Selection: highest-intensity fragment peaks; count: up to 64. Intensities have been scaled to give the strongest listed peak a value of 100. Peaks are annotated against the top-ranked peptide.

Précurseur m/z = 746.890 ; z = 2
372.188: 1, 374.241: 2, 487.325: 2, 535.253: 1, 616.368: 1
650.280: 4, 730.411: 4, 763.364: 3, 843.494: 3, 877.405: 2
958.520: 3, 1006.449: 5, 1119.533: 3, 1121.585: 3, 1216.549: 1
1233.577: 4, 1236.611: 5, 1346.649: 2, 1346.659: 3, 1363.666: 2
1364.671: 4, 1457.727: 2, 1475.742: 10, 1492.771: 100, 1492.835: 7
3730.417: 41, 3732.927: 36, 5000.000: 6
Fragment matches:
mz,ion
372.188,b3
374.241,y3
487.325,y4
535.253,b4
616.368,y5
650.280,b5
730.411,y6
763.364,b6
843.494,y7
877.405,b7
958.520,y8
1006.449,b8
1119.533,b9
1121.585,y9
1216.549,b10-NH3
1233.577,b10
1236.611,y10
1346.659,b11
1364.671,y11
1492.771,precursor
Putative peptide: KQDYDINELNIK
Confidence in the match: 99%
Molecular formula: C65H105N17O23
Share of listed intensity explained: 59%
Bonds covered: 11 of 11
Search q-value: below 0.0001
Precursor neutral mass: 1491.765 Da
Order not fixed by the main ion series: none

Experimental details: Sample from Adineta vaga. Sample conditions: material: whole animal soluble protein extract. Enzymatic digestion was performed using trypsin. Instrument: timsTOF Pro.